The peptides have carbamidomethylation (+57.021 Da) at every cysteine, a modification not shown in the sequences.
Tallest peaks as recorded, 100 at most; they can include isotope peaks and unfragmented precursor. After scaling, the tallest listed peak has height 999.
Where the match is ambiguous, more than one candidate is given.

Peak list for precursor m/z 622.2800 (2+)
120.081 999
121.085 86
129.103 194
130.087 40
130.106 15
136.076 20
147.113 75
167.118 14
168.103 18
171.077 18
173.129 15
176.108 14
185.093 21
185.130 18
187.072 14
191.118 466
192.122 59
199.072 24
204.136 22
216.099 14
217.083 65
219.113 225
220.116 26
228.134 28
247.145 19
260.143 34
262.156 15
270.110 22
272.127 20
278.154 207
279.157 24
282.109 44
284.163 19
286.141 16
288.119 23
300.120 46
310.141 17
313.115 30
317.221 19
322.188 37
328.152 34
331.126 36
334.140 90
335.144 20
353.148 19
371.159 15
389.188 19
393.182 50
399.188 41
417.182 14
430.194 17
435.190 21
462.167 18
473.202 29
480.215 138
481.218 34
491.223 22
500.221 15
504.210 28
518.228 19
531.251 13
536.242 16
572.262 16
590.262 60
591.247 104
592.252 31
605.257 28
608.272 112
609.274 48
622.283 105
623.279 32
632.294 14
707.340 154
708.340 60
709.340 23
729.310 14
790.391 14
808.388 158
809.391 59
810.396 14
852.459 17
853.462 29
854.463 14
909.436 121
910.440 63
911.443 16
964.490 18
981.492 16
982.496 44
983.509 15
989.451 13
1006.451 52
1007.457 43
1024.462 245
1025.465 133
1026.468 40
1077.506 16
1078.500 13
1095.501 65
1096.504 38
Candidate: FADTTVQSDMK with an M+1 precursor (90%)
Modifications: none; Elemental formula: C52H83N13O20S; Monoisotopic mass: 1241.5598 Da; Matched intensity: 82%; Backbone bonds with an ion: 10 of 10; Precursor neutral mass: 1242.545 Da (M+1 peak)
What each peak is: 147.11 is y1 | 278.15 is y2 | 393.18 is y3 | 480.22 is y4 | 608.27 is y5 | 707.34 is y6 | 808.39 is y7 | 909.44 is y8 | 1024.46 is y9 | 1095.50 is y10 | 219.11 is b2 | 334.14 is b3 | 435.19 is b4 | 536.24 is b5 | 129.10 is y1-H2O | 130.09 is y1-NH3 | 260.14 is y2-H2O | 590.26 is y5-H2O | 591.25 is y5-NH3 | 1006.45 is y9-H2O | 417.18 is b4-H2O | 518.23 is b5-H2O | 191.12 is a2 | 187.07 is internal AD | 199.07 is internal DT-H2O | 216.10 is internal QS | 217.08 is internal DT | 228.13 is internal VQ | 270.11 is internal ADT-H2O | 288.12 is internal ADT | 313.12 is internal QSD-H2O | 331.13 is internal QSD | 430.19 is internal VQSD | 462.17 is internal QSDM | 120.08 is imm. F | 121.09 is imm. F M+1 | 130.11 is y1-H2O M+1 | 192.12 is a2 M+1 | 220.12 is b2 M+1 | 279.16 is y2 M+1 | 335.14 is b3 M+1 | 481.22 is y4 M+1 | 592.25 is y5-NH3 M+1 | 609.27 is y5 M+1 | 708.34 is y6 M+1 | 709.34 is y6 M+2 | 809.39 is y7 M+1 | 810.40 is y7 M+2 | 910.44 is y8 M+1 | 911.44 is y8 M+2 | 1007.46 is y9-H2O M+1 | 1025.47 is y9 M+1 | 1026.47 is y9 M+2 | 1096.50 is y10 M+1

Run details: Sampled organism(s): Homo sapiens. Cleavage enzyme: trypsin. Fragmentation | HCD.